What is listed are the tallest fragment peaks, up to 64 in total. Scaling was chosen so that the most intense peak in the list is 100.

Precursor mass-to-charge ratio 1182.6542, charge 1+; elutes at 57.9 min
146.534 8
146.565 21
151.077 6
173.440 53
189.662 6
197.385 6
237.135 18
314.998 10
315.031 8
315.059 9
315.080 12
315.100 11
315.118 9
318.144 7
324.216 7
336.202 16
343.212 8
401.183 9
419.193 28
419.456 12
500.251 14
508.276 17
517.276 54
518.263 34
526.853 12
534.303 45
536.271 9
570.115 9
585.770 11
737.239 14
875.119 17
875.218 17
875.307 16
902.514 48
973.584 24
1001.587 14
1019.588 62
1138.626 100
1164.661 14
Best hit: YATTVIPRVY [near certain]
Modified residues: none
Formula: C56H87N13O15
Calculated mass: 1181.6445 Da
Precursor mass error: +2.1 ppm
Backbone bonds with an ion: 5 of 9
From protein: Putative divalent cation/proton antiporter TMEM165 (TMEM165, Q9HC07)
Protein's organism: Homo sapiens
Neutral mass: 1181.647 Da
Identified fragments: y9 1019.59; b8 902.51; y4 534.30; b5-H2O 518.26; a9 973.58; a5 508.28; b9 1001.59; b5 536.27

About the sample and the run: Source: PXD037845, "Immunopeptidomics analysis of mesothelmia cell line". Material from Homo sapiens was analysed. Proteolytic digestion was not part of the sample preparation. Spectra from Orbitrap Fusion.